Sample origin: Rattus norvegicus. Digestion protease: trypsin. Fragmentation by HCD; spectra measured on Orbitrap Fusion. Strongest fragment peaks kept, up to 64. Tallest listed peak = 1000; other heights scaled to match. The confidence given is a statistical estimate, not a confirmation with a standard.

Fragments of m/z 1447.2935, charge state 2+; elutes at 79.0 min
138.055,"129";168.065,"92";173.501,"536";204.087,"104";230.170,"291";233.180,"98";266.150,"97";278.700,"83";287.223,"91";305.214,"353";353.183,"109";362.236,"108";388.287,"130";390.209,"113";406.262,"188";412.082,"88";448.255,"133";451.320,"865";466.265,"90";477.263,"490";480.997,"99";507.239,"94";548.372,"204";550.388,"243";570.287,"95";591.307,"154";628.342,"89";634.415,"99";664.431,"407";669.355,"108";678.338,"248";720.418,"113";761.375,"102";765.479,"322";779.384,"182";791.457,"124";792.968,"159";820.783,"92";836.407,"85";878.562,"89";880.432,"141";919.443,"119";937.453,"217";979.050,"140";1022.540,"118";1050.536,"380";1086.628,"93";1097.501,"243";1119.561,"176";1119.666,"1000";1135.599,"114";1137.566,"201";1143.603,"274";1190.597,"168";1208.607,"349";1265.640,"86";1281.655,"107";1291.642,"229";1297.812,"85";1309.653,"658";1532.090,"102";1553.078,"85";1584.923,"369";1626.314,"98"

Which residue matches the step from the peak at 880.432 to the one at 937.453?
The gap amounts to 57.021; the matching residue is glycine (G) at residue mass 57.021.

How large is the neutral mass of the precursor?
A neutral mass of 2892.572 Da follows from (m/z − 1.00728) × 2.

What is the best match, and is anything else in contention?
(tmtpro)-GDGGSTTGLSATPPASLPGSLTNVK(tmtpro) [very strong]

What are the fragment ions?
  266.15 internal PPA
  305.21 intact tag
  353.18 internal PPAS
  362.24 b1
  451.32 y1
  466.27 internal PPASL
  477.26 b2
  550.39 y2
  570.29 internal PGSLTN
  591.31 b4
  664.43 y3
  678.34 b5
  761.38 b6-H2O
  765.48 y4
  779.38 b6
  792.97 y13^2
  878.56 y5
  880.43 b7
  919.44 b8-H2O
  937.45 b8
  1022.54 a9
  1050.54 b9
  1119.56 b10-H2O
  1119.67 y8
  1137.57 b10
  1190.60 b11-H2O
  1208.61 b11
  1281.66 a12
  1291.64 b12-H2O
  1309.65 b12
  1584.92 y13

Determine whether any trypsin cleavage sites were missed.
The peptide contains none.

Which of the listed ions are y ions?
y1, y2, y3, y4, y5, y8 and y13.

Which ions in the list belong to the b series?
b1, b2, b4, b5, b6, b7, b8, b9, b10, b11 and b12.

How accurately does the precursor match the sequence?
From the calculated m/z, 1447.2918, an error of +1.2 ppm follows.